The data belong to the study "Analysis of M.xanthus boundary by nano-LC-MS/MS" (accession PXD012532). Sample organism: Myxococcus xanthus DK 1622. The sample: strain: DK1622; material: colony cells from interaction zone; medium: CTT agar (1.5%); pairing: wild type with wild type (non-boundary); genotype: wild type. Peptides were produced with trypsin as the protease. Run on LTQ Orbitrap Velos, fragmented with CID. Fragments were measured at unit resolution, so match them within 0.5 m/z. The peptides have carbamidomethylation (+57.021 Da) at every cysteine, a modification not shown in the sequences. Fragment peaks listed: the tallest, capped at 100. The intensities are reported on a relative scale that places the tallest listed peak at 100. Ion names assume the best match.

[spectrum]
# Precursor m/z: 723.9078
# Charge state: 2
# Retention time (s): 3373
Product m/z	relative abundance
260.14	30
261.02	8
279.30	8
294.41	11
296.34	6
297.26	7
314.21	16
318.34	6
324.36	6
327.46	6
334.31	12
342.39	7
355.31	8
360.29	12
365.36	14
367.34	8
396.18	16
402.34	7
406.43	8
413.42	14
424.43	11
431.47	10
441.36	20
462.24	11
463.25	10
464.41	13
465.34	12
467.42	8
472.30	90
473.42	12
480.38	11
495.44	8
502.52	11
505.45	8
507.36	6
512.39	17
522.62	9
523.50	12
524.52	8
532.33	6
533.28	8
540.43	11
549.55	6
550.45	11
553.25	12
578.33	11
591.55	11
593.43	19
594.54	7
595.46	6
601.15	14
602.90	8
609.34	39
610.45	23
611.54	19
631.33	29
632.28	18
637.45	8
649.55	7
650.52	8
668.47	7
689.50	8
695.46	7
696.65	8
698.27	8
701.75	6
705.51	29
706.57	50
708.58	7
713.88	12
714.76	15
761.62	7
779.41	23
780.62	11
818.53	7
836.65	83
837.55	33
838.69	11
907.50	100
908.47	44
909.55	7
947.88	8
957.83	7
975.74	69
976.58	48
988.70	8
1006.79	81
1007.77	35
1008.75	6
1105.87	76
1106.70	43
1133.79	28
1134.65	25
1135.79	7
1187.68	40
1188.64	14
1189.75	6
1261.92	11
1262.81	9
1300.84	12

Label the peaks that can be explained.
260.14 (y2); 314.21 (a4); 324.36 (b4-H2O); 342.39 (b4); 413.42 (a5); 424.43 (b5-NH3); 441.36 (b5); 472.30 (y4); 473.42 (y4 M+1); 512.39 (a6); 523.50 (b6-NH3); 540.43 (b6); 593.43 (b7-H2O); 602.90 (y12^2); 609.34 (y5); 650.52 (b8-H2O); 668.47 (b8); 695.46 (y14^2); 705.51 (y6-NH3); 708.58 (b9-NH3); 761.62 (y7-H2O); 779.41 (y7); 818.53 (y8-H2O); 836.65 (y8); 837.55 (y8 M+1); 907.50 (y9); 908.47 (y9 M+1); 975.74 (b11); 976.58 (b11 M+1); 988.70 (y10-H2O); 1006.79 (y10); 1007.77 (y10 M+1); 1105.87 (y11); 1106.70 (y11 M+1); 1187.68 (b13); 1188.64 (b13 M+1); 1261.92 (y13); 1262.81 (y13 M+1); 1300.84 (b14)

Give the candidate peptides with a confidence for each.
GQGVVVAGGLHPDLK (99%)

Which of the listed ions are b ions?
b4, b5, b6, b8, b11, b13 and b14.

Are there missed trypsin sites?
None were missed.

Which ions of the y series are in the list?
y2, y4, y5, y7, y8, y9, y10, y11, y12, y13 and y14.

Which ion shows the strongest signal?
m/z 907.50, ion y9, the last 9 residues (AGGLHPDLK), charge 1+.